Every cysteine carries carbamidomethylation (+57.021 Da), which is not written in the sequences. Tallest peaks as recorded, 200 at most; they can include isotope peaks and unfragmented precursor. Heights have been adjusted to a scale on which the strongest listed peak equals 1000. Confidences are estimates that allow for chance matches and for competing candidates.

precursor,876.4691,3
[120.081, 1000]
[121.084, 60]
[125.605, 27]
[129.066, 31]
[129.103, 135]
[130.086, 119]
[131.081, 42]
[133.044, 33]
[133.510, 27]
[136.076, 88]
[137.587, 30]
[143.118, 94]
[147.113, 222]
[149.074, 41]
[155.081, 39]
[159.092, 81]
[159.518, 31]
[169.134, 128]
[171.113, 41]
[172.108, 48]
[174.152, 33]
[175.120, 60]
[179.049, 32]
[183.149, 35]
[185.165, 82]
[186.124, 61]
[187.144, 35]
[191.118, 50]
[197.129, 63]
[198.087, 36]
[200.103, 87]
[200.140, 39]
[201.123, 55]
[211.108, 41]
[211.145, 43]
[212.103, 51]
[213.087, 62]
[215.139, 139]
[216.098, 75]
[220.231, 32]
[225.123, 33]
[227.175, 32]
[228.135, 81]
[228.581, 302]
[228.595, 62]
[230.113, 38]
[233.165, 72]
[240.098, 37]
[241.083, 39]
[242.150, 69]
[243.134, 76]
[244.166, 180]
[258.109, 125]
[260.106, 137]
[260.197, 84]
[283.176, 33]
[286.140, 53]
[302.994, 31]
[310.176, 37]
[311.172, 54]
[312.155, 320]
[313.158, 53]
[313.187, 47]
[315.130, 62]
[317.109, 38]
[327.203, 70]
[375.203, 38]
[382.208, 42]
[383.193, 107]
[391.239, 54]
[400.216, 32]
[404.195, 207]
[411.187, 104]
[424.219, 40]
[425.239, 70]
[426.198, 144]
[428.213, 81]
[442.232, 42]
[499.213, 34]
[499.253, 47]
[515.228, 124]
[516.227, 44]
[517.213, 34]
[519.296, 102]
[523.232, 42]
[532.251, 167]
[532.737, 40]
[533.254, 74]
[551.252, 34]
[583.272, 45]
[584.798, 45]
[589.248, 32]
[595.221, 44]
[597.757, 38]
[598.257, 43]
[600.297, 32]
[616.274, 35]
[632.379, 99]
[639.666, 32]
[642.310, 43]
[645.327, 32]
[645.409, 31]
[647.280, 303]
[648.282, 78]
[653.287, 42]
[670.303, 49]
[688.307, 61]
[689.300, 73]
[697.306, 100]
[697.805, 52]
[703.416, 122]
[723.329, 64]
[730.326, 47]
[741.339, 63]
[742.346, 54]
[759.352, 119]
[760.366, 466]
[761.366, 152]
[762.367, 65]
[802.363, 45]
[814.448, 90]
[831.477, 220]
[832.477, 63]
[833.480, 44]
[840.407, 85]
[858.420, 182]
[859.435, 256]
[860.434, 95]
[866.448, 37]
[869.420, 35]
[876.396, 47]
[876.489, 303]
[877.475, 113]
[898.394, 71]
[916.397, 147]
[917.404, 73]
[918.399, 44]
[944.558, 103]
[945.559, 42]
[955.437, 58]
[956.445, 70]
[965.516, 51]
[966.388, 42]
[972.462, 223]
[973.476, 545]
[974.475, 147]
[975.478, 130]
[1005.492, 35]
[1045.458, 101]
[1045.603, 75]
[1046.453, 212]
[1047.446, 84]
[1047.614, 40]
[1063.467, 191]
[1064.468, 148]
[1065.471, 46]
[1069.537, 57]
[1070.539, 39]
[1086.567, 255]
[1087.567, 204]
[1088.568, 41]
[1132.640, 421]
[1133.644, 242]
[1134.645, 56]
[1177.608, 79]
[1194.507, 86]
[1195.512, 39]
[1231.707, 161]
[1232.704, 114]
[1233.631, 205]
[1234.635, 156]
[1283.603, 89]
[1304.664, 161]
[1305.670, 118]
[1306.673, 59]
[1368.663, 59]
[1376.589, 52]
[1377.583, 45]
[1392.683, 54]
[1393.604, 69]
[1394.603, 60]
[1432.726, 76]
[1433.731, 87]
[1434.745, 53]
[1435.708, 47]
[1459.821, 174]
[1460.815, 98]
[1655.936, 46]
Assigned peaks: 1132.640 = y10 | 312.155 = b3-H2O | 1133.644 = y10 isotope | 972.462 = b9 | 147.113 = y1 | 831.477 = y7 | 858.420 = b8 | 1459.821 = y13 | 1231.707 = y11 | 426.198 = internal NPVD | 215.139 = a2 | 129.103 = y1-H2O | 703.416 = y6 | 130.086 = y1-NH3 | 759.352 = b7 | 1232.704 = y11 isotope | 944.558 = y8 | 519.296 = y4 | 632.379 = y5 | 1460.815 = y13 isotope | 814.448 = y7-NH3 | 1283.603 = b12 | 840.407 = b8-H2O | 260.197 = y2 | 243.134 = b2 | 1045.603 = y9 | 956.445 = b9-NH3 isotope | 425.239 = internal PVDI | 741.339 = b7-H2O | 832.477 = y7 isotope | 688.307 = b6 | 955.437 = b9-NH3 | 1134.645 = y10 2nd isotope | 391.239 = y3 | 311.172 = internal VNP | 742.346 = b7-H2O isotope | 313.158 = b3-H2O isotope | 670.303 = b6-H2O | 313.187 = internal LQA | 1655.936 = y15 | 833.480 = y7 2nd isotope | 382.208 = internal AVNP | 945.559 = y8 isotope | 225.123 = b2-H2O
Sequence: EISQETAVNPVDIVSTLQALQMLK
Reliability: 99%
Mods: none
Calculated mass: 2626.3888 Da
Error: -1.3 ppm
Matched intensity: 28%
Cleavages seen: 18 of 23
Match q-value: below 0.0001
Observed mass: 2626.385 Da

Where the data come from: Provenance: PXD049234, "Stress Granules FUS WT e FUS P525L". The sample was obtained from Homo sapiens. Experimental condition: material: stress granule immunoprecipitate; genotype: FUS P525L; treatment: anti-GFP pull-down (GFP-G3BP1); stress: sodium arsenite 0.5 mM. Digested with trypsin. Measured on Orbitrap Exploris 480 (HCD).